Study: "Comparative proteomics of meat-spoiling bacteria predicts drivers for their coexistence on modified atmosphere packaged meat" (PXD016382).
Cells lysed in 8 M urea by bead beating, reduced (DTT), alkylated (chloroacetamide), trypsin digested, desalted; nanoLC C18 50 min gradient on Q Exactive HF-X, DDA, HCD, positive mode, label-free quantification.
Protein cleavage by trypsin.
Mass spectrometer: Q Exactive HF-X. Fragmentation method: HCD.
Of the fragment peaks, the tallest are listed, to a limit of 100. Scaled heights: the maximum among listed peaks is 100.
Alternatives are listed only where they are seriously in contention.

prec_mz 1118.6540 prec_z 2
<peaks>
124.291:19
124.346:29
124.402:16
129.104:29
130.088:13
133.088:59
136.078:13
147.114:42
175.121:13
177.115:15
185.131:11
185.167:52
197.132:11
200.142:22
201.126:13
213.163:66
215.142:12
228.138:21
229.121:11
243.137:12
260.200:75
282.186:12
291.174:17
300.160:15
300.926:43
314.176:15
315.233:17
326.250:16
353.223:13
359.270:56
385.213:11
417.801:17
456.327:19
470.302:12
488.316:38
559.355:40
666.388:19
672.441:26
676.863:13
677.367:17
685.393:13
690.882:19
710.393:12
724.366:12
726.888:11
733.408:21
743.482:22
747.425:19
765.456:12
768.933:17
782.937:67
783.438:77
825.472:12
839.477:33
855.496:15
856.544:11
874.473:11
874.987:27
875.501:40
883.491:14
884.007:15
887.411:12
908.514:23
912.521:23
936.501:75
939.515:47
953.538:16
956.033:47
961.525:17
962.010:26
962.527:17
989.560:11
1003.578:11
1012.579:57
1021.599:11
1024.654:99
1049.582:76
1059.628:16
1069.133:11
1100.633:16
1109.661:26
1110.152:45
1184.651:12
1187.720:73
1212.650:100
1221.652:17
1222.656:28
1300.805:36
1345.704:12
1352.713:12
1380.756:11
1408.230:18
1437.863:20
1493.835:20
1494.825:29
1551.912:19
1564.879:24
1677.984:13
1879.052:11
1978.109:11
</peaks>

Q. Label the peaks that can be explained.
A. 147.114 [y(1)], 260.200 [y(2)], 359.270 [y(3)], 488.316 [y(4)], 559.355 [y(5)], 672.441 [y(6)], 743.482 [y(7)], 1024.654 [y(10)], 1187.720 [y(11)], 1300.805 [y(12)], 1437.863 [y(13)], 1551.912 [y(15)], 855.496 [y(17)^2+], 884.007 [y(18)^2+], 912.521 [y(19)^2+], 956.033 [y(20)^2+], 1012.579 [y(21)^2+], 1069.133 [y(22)^2+], 213.163 [b(2)], 326.250 [b(3)], 470.302 [b(5)], 685.393 [b(8)], 936.501 [b(11)], 1049.582 [b(12)], 1212.650 [b(13)], 1380.756 [b(15)], 690.882 [b(15)^2+], 1493.835 [b(16)], 747.425 [b(16)^2+], 1564.879 [b(17)], 782.937 [b(17)^2+], 839.477 [b(18)^2+], 874.987 [b(19)^2+], 939.515 [b(20)^2+], 129.104 [y(1)-H2O], 130.088 [y(1)-NH3], 875.501 [y(18)-NH3^2+], 1003.578 [y(21)-H2O^2+], 185.167 [a(2)], 1021.599 [a(12)], 1184.651 [a(13)], 1109.661 [precursor-H2O^2+], 1110.152 [precursor-NH3^2+], 185.131 [internal AL], 201.126 [internal LS], 229.121 [internal EV], 282.186 [internal PAL], 300.160 [internal AEV], 314.176 [internal LAE], 353.223 [internal PALA], 385.213 [internal ALAE], 136.078 [Imm-Y], 783.438 [b(17)^2+ isotope], 1494.825 [b(16) isotope]

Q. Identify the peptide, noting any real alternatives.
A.
1. VILSGGGTGGHIYPALALAEVIK: 99%

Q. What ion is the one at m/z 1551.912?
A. Ion: y(15). m/z: 1551.912. Corresponds to the last 15 residues (GGHIYPALALAEVIK), charge 1+.